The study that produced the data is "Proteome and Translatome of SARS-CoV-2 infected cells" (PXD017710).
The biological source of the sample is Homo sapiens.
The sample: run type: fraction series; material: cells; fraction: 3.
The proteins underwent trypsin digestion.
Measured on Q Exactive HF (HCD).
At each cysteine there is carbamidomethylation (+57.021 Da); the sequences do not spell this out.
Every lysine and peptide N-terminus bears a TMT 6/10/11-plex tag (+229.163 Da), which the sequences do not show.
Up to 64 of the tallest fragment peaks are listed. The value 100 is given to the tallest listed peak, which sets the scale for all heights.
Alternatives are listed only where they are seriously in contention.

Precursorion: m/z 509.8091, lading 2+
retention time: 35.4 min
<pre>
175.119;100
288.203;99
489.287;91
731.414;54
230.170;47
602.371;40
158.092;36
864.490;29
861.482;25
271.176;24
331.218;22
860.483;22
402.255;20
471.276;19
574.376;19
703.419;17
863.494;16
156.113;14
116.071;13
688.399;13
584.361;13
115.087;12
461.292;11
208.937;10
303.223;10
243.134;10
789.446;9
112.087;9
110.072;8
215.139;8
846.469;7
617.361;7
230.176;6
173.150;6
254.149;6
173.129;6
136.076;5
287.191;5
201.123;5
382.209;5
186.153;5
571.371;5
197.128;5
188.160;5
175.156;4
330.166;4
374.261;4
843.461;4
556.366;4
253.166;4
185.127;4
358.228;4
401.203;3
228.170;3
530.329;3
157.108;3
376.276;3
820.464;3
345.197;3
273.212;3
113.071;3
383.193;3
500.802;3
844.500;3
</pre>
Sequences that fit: {"TASIELR": "moderate, 70%", "TASLEIR": "very low, 25%"}
Mass alone cannot separate the I and L versions.
Ion assignments under the best match: 175.119: y1, 288.203: y2, 530.329: y4, 617.361: y5, 688.399: y6, 331.218: b1, 402.255: b2, 489.287: b3, 602.371: b4, 731.414: b5, 844.500: b6, 157.108: y1-H2O, 158.092: y1-NH3, 271.176: y2-NH3, 471.276: b3-H2O, 584.361: b4-H2O, 303.223: a1, 374.261: a2, 461.292: a3, 574.376: a4, 703.419: a5, 500.802: precursor-H2O++, 173.129: int. SI-CO, 201.123: int. SI, 215.139: int. IE-CO, 243.134: int. IE, 330.166: int. SIE, 401.203: int. ASIE, 112.087: immonium R-NH3, 230.170: intact tag